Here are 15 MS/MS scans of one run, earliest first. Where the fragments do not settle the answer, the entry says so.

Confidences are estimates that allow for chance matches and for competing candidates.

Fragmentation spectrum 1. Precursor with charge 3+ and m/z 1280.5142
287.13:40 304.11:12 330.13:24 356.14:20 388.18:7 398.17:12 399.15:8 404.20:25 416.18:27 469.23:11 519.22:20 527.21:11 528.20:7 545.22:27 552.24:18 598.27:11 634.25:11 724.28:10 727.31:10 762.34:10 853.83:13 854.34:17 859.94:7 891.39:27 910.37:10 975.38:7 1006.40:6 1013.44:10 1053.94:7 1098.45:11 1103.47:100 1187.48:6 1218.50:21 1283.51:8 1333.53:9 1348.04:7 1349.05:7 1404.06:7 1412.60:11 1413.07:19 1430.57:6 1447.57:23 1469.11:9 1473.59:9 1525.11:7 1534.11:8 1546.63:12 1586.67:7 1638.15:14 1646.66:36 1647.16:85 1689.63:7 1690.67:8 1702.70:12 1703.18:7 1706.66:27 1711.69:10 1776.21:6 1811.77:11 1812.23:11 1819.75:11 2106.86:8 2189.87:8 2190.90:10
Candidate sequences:
#1 SQAEEPEEIEESENESAEIC[Carbamidomethyl]VNDDPDEKDDC[Carbamidomethyl]PK selected as M+3 (0.55)
#2 SQAEEPEEIEESEN[Deamidated]ESAEIC[Carbamidomethyl]VNDDPDEKDDC[Carbamidomethyl]PK selected as M+2 (0.40)
The extra dalton could be deamidation or an isotope peak.
Neutral mass: 3838.521 Da (M+3 peak)
Annotation under the best match: 287.13 b3, 330.13 AEE internal, 356.14 EEP internal, 388.18 a4, 398.17 b4-18, 399.15 b4-17, 404.20 y3, 416.18 b4, 469.23 PEEI internal, 519.22 y4, 527.21 b5-18, 545.22 b5, 552.24 y9^2, 598.27 PEEIE internal, 634.25 y5, 724.28 y12^2, 727.31 PEEIEE internal, 762.34 y6, 853.83 y14^2, 854.34 y14^2 isotope, 891.39 y7, 910.37 y15^2, 1006.40 y8, 1013.44 b9, 1053.94 y18^2, 1103.47 y9, 1218.50 y10, 1283.51 y22^2, 1333.53 y11, 1348.04 y23^2, 1404.06 y24-17^2, 1447.57 y12, 1469.11 y25^2, 1525.11 y26-17^2, 1546.63 y13, 1638.15 y28-17^2, 1646.66 y28^2, 1647.16 y28^2 isotope, 1689.63 y14-17, 1706.66 y14, 1819.75 y15, 2106.86 y18

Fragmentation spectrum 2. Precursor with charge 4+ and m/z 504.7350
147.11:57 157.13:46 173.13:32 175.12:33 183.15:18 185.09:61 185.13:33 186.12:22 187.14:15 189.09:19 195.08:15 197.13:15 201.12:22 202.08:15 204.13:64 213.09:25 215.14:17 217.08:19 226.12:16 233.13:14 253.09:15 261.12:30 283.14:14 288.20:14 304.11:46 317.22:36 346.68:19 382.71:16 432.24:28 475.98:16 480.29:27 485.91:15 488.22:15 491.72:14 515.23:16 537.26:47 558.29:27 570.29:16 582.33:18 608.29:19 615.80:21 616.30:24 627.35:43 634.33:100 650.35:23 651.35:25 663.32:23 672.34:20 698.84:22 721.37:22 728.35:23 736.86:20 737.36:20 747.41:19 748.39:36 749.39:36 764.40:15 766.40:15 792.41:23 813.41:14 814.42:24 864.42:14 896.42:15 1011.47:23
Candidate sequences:
#1 DPNSEELDHDVHFYIGK selected as M+1 (0.98)
Mods: none
Intensity explained: 32%
Neutral mass: 2014.911 Da (M+1 peak)
Annotation: 147.11 y1, 185.09 a2, 186.12 y2-18, 195.08 b2-18, 204.13 y2, 213.09 b2, 317.22 y3, 382.71 y6^2, 432.24 y7^2, 558.29 y9^2, 615.80 y10^2, 616.30 y10^2 isotope, 627.35 y5, 672.34 y11^2, 728.35 y12-17^2, 736.86 y12^2, 737.36 y12^2 isotope

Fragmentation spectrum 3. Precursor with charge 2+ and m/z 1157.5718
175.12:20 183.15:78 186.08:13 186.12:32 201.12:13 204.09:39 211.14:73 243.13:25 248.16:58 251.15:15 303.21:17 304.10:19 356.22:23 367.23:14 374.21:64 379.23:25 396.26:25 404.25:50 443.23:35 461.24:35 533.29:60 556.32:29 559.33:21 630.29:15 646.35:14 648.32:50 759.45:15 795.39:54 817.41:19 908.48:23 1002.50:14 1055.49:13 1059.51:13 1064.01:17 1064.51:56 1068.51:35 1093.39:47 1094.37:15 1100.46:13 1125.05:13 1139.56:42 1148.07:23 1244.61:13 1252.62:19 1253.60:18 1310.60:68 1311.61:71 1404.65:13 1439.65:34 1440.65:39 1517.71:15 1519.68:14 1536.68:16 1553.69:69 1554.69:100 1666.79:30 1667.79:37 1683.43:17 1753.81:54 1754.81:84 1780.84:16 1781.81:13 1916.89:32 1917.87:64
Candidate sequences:
#1 GKPIYSINEGNAC[Carbamidomethyl]LFDEGVTK selected as M+2 (0.99)
Mods: carbamidomethylation on C13
Intensity explained: 74%
Neutral mass: 2313.129 Da (M+2 peak)
Annotation: 183.15 PI-28 internal, 186.12 b2, 201.12 SI internal, 211.14 PI internal, 248.16 y2, 374.21 PIY internal, 379.23 b4-17, 396.26 b4, 404.25 y4, 461.24 PIYS internal, 533.29 y5, 559.33 b5, 646.35 b6, 648.32 y6, 759.45 b7, 795.39 y7, 908.48 y8, 1055.49 y19-17^2, 1064.01 y19^2, 1064.51 y19^2 isotope, 1068.51 y9, 1139.56 y10, 1148.07 precursor-17^2, 1244.61 b12, 1253.60 y11, 1310.60 y12, 1311.61 y12 isotope, 1404.65 b13, 1439.65 y13, 1440.65 y13 isotope, 1536.68 y14-17, 1553.69 y14, 1554.69 y14 isotope, 1666.79 y15, 1667.79 y15 isotope, 1753.81 y16, 1754.81 y16 isotope, 1916.89 y17

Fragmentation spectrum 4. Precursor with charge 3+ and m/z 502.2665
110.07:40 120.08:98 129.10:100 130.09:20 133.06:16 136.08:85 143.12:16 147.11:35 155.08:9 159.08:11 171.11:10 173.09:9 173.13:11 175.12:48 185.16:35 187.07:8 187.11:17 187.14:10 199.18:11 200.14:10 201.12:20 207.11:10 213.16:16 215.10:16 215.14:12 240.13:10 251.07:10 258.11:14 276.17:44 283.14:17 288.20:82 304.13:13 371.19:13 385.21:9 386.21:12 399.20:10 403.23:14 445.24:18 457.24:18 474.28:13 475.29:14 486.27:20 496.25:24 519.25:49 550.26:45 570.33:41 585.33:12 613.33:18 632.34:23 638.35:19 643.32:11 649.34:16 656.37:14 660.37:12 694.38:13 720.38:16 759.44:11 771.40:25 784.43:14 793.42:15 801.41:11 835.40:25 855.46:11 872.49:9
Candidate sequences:
#1 AKADAIVDAVM[Oxidation]DIR selected as M+1 (0.99)
Mods: oxidation on M11
Intensity explained: 32%
Neutral mass: 1503.778 Da (M+1 peak)
Annotation: 175.12 y1, 200.14 b2, 258.11 ADA internal, 288.20 y2, 371.19 ADAI internal, 385.21 VDAV internal, 386.21 b4, 403.23 y3, 457.24 b5, 486.27 y4-64, 496.25 precursor-17^3, 550.26 y4, 570.33 b6, 585.33 y5-64, 649.34 y5, 771.40 y7-64, 784.43 b8, 835.40 y7, 855.46 b9

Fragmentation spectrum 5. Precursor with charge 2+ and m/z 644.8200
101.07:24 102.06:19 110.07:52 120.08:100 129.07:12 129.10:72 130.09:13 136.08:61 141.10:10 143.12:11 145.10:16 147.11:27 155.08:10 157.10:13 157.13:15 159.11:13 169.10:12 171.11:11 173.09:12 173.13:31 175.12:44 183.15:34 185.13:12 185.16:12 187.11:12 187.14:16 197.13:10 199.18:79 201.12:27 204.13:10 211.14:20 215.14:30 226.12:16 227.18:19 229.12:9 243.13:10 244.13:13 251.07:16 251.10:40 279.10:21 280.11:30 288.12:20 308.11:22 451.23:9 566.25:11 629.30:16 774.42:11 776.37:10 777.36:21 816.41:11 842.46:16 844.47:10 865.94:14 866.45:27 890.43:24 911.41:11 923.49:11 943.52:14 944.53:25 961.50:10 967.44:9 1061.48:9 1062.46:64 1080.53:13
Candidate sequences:
#1 LIGN[Deamidated]NFSFGYR (0.75)
#2 something else (0.25)
Neutral mass: 1287.625 Da
Annotation: 120.08 Imm-F, 136.08 Imm-Y, 175.12 y1, 199.18 a2, 227.18 b2, 629.30 y5, 776.37 y6, 1062.46 y9

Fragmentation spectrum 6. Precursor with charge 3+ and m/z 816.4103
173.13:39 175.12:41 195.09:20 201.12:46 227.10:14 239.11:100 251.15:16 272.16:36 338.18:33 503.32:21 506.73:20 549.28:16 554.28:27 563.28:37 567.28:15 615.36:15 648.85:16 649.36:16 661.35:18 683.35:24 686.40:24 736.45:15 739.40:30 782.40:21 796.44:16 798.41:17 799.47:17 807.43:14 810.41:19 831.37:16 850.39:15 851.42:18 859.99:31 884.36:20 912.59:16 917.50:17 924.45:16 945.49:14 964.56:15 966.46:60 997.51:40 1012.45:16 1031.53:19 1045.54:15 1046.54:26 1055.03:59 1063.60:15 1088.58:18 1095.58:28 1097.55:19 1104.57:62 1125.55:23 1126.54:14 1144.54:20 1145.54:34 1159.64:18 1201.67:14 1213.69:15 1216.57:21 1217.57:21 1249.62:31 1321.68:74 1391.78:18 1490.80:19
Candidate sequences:
#1 THVDC[Carbamidomethyl]DKLPEMDLSLFITRR selected as M+1 (0.90)
Mods: carbamidomethylation on C5
Intensity explained: 29%
Neutral mass: 2446.209 Da (M+1 peak)
Annotation: 175.12 y1, 239.11 b2, 338.18 b3, 503.32 y8^2, 739.40 y12^2, 782.40 y19^3, 810.41 precursor-17^3, 859.99 y14^2, 917.50 y15^2, 997.51 y16^2, 1055.03 y17^2, 1104.57 y18^2

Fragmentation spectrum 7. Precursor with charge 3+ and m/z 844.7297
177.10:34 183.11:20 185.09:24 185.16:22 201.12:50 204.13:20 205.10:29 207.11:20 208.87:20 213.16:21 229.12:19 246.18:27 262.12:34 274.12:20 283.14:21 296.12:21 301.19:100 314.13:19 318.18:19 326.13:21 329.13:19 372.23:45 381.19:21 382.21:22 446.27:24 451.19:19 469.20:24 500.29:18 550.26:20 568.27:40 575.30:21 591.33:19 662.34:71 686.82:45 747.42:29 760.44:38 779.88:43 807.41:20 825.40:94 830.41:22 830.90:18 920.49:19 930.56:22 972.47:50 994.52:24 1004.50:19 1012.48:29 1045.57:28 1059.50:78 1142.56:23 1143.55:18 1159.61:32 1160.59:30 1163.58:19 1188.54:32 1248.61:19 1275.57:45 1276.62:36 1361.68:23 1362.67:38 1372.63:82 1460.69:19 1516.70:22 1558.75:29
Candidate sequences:
#1 GFGFVSFETPEEAQAC[Carbamidomethyl]VDKLNGK selected as M+2 (0.65)
#2 something else (0.35)
Neutral mass: 2531.167 Da (M+2 peak)
Annotation: 177.10 a2, 204.13 y2, 205.10 b2, 262.12 b3, 318.18 y3, 779.88 y14^2, 830.41 y15^2, 1004.50 y9, 1163.58 y21^2, 1558.75 y14

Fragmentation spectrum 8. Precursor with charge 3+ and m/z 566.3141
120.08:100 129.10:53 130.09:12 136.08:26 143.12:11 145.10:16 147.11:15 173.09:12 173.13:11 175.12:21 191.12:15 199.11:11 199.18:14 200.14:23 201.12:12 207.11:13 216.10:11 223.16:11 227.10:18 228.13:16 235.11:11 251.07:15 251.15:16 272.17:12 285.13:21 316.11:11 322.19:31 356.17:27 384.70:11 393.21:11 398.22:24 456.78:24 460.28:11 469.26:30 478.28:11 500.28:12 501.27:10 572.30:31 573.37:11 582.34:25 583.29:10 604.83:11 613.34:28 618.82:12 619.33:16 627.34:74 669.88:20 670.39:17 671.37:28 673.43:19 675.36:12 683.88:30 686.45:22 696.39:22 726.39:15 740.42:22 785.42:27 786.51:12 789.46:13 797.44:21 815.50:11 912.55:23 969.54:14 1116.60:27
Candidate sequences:
#1 TLLN[Deamidated]HVM[Oxidation]TRIDIPR selected as M+1 (0.20)
#2 TLLNHVM[Oxidation]TRIDIPR selected as M+2 (0.15)
#3 AKMAGVISRSAYLEAK selected as M+2 (0.15)
#4 something else (0.50)
Neutral mass: 1695.920 Da (M+1 peak)
Annotation under the best match: 175.12 y1, 272.17 y2, 500.28 y4, 618.82 y10-17^2, 619.33 y10-17^2 isotope, 627.34 y10^2, 1116.60 y9

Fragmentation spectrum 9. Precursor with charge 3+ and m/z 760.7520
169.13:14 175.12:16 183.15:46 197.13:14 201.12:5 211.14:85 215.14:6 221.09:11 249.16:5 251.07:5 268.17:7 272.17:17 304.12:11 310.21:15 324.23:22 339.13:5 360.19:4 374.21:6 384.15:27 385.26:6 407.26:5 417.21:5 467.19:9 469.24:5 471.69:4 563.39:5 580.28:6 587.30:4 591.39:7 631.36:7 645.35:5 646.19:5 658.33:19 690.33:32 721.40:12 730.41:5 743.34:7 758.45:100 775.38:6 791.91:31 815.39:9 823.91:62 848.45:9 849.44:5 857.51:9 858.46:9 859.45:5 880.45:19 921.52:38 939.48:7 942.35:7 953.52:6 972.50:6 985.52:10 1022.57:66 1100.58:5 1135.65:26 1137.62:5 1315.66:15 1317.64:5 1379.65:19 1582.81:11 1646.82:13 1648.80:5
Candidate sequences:
#1 IPVPILPGLPM[Oxidation]YNHGNYIVR selected as M+1 (0.95)
Mods: oxidation on M11
Intensity explained: 50%
Neutral mass: 2279.234 Da (M+1 peak)
Annotation: 175.12 y1, 183.15 a2, 211.14 b2, 268.17 LPG internal, 310.21 b3, 324.23 PIL internal, 407.26 b4, 591.39 PILPGL internal, 658.33 y11-64^2, 690.33 y11^2, 721.40 y6, 775.38 y13^2, 791.91 y14-64^2, 815.39 y14-17^2, 823.91 y14^2, 848.45 y15-64^2, 858.46 y7, 880.45 y15^2, 953.52 y17-64^2, 972.50 y8, 985.52 y17^2, 1315.66 y11-64, 1379.65 y11, 1582.81 y14-64, 1646.82 y14

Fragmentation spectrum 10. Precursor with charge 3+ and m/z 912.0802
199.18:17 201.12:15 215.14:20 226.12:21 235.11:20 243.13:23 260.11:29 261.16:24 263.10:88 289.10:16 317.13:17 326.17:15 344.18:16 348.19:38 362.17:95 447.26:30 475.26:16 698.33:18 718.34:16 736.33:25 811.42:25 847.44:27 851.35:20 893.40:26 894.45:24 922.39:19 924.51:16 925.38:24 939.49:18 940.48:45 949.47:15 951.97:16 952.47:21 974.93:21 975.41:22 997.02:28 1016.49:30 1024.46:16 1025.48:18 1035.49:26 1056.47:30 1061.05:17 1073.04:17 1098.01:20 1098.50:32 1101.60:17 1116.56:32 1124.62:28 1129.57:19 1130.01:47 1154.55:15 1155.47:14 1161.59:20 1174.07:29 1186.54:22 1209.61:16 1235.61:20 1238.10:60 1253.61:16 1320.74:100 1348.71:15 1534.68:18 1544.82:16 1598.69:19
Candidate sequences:
#1 FDVIFYVGGHGPM[Oxidation]FDLADC[Carbamidomethyl]EVSNK selected as M+1 (0.95)
Mods: oxidation on M13 and carbamidomethylation on C19
Intensity explained: 41%
Neutral mass: 2733.219 Da (M+1 peak)
Annotation: 235.11 a2, 261.16 y2, 263.10 b2, 348.19 y3, 362.17 b3, 447.26 y4, 475.26 b4, 736.33 y6, 851.35 y7, 893.40 y17-64^2, 922.39 y8, 925.38 y17^2, 974.93 y18^2, 1035.49 y9, 1056.47 y19^2, 1098.01 y20-64^2, 1098.50 y20-64^2 isotope, 1130.01 y20^2, 1154.55 y21-64^2, 1186.54 y21^2, 1534.68 y14-64, 1598.69 y14

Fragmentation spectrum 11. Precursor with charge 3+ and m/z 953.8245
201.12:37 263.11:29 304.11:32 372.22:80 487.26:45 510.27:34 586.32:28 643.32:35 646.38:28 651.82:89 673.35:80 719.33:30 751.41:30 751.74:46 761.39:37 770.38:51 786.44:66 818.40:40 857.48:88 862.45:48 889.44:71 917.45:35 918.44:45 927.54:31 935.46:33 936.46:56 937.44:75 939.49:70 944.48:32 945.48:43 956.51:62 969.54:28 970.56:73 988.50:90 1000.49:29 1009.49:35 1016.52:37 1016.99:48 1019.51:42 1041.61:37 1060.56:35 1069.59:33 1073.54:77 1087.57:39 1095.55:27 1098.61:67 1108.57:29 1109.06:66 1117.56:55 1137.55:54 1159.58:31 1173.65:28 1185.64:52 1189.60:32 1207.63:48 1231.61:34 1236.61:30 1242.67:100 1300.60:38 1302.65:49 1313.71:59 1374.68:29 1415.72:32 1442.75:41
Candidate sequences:
#1 GRVGEAAEFTVNALEAGSGALALSVDGPAK selected as M+2 (0.99)
Mods: none
Intensity explained: 49%
Neutral mass: 2858.452 Da (M+2 peak)
Annotation: 201.12 y2-17, 372.22 y4, 487.26 y5, 586.32 y6, 643.32 b13-17^2, 651.82 b13^2, 673.35 y7, 770.38 b8, 786.44 y8, 857.48 y9, 862.45 y19-17^2, 917.45 b9, 918.44 b9 isotope, 935.46 b20-18^2, 944.48 b20^2, 970.56 y10, 1000.49 b10-18, 1041.61 y11, 1098.61 y12, 1109.06 y23^2, 1117.56 b11, 1185.64 y13, 1231.61 b12, 1242.67 y14, 1302.65 b13, 1313.71 y15, 1415.72 b14, 1442.75 y16

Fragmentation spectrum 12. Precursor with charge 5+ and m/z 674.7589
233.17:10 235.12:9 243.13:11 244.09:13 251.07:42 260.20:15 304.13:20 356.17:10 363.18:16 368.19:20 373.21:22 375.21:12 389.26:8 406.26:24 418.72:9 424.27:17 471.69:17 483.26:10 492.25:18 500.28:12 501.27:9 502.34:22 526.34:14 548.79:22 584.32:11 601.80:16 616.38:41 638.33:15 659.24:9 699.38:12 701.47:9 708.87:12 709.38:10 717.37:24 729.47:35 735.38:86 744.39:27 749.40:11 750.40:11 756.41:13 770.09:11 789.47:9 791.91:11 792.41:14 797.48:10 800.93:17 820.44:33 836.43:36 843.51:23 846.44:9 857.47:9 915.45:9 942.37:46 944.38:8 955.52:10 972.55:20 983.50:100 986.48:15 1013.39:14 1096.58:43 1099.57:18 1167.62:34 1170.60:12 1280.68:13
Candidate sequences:
#1 KLFIGGLNEEASEEDIKNVLAIFTPHQPEK selected as M+3 (0.90)
#2 KLFIGGLNEEASEEDIKN[Deamidated]VLAIFTPHQPEK selected as M+2 (0.10)
The extra dalton could be deamidation or an isotope peak.
Mods: none
Intensity explained: 54%
Neutral mass: 3368.758 Da (M+3 peak)
Annotation under the best match: 235.12 PH internal, 244.09 NE internal, 363.18 PHQ internal, 368.19 y6^2, 373.21 y3, 375.21 FIGG internal, 389.26 b3, 418.72 y7^2, 483.26 y4-18, 492.25 y8^2, 501.27 y4, 502.34 b4, 548.79 y9^2, 584.32 y10^2, 616.38 b6, 638.33 y5, 701.47 a7, 717.37 y6-18, 729.47 b7, 735.38 y6, 836.43 y7, 843.51 b8, 955.52 b9-17, 972.55 b9, 983.50 y8, 1096.58 y9, 1167.62 y10

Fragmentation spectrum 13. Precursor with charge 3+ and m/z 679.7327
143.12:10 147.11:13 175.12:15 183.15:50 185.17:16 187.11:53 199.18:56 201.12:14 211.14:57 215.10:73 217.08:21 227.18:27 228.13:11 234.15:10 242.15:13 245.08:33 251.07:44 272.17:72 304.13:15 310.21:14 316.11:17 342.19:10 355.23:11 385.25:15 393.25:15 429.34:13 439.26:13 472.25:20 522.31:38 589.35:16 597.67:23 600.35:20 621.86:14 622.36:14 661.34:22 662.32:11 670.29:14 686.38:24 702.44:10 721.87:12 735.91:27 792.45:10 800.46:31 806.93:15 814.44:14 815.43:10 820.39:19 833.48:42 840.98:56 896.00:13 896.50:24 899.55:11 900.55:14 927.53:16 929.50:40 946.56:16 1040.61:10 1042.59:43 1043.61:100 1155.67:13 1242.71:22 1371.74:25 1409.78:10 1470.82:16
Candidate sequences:
#1 LLQPLVESLLESLKAEPR selected as M+2 (0.99)
Mods: none
Intensity explained: 40%
Neutral mass: 2036.176 Da (M+2 peak)
Annotation: 175.12 y1, 199.18 a2, 227.18 b2, 272.17 y2, 310.21 PLV internal, 355.23 b3, 439.26 PLVE internal, 472.25 y4, 600.35 y5, 621.86 y11^2, 622.36 y11^2 isotope, 686.38 y12^2, 735.91 y13^2, 792.45 y14^2, 800.46 y7, 840.98 y15^2, 896.00 y16-18^2, 896.50 y16-17^2, 929.50 y8, 1042.59 y9, 1155.67 y10, 1242.71 y11, 1371.74 y12, 1470.82 y13

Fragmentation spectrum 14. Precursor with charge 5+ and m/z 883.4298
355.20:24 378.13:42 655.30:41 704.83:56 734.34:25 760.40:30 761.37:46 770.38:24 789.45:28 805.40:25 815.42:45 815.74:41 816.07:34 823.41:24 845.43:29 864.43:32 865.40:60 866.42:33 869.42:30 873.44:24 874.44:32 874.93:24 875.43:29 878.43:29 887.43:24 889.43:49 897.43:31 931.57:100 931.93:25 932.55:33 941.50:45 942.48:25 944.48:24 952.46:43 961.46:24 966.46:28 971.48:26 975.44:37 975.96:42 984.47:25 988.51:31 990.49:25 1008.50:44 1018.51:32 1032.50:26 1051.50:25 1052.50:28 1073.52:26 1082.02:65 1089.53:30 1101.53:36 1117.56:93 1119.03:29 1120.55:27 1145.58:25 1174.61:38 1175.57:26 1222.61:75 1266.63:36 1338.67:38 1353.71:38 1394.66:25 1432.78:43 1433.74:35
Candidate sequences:
#1 DFDLKDFHYQVLSQGSSPLAFLEEHIENYVEC[Carbamidomethyl]VKEPK selected as M+2 (0.90)
Mods: carbamidomethylation on C32
Intensity explained: 44%
Neutral mass: 4412.113 Da (M+2 peak)
Annotation: 355.20 y3-18, 378.13 b3, 655.30 b10^2, 704.83 b11^2, 734.34 b6, 760.40 y6, 761.37 b12^2, 815.42 y20^3, 873.44 y22^3, 878.43 y14-18^2, 887.43 y14^2, 889.43 y7, 897.43 b15^2, 931.93 b16-18^2, 971.48 y8-17, 975.44 b17-18^2, 975.96 b17-17^2, 984.47 b17^2, 988.51 y8, 1008.50 y16^2, 1073.52 y17-17^2, 1082.02 y17^2, 1089.53 b19^2, 1117.56 y18^2, 1222.61 y20^2, 1394.66 y11

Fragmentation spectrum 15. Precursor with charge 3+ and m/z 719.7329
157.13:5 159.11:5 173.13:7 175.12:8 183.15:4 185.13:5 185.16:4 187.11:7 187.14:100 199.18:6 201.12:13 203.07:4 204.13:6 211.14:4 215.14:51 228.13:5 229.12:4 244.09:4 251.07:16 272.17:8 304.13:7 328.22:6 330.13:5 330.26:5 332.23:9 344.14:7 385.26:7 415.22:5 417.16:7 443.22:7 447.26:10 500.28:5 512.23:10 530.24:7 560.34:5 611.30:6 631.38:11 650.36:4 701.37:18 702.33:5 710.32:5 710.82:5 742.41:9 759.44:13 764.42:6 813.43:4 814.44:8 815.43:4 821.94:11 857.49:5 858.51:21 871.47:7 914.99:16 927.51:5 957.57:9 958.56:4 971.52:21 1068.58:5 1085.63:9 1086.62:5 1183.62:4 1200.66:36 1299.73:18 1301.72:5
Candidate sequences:
#1 TLLSVDDLVDQVVQALDKGK selected as M+1 (0.99)
Mods: none
Intensity explained: 70%
Neutral mass: 2156.177 Da (M+1 peak)
Annotation: 157.13 AL-28 internal, 173.13 LS-28 internal, 185.13 AL internal, 187.14 a2, 201.12 LS internal, 204.13 y2, 215.14 b2, 228.13 QV internal, 229.12 DL internal, 244.09 DQ internal, 328.22 b3, 330.13 VDD internal, 332.23 y3, 344.14 DDL internal, 415.22 LSVD internal, 417.16 SVDD internal, 447.26 y4, 560.34 y5, 631.38 y6, 650.36 y12^2, 742.41 y7-17, 759.44 y7, 764.42 y14^2, 813.43 y15-17^2, 821.94 y15^2, 858.51 y8, 871.47 y16^2, 914.99 y17^2, 957.57 y9, 971.52 y18^2, 1085.63 y10, 1183.62 y11-17, 1200.66 y11, 1299.73 y12

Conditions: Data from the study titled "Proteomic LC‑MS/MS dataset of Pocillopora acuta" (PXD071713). The origin of the sample is Pocillopora acuta. Experimental condition: material: whole larvae (pool of 10); time: stage 4 settler. The protease used was trypsin. Mass spectrometer Q Exactive HF, fragmentation HCD.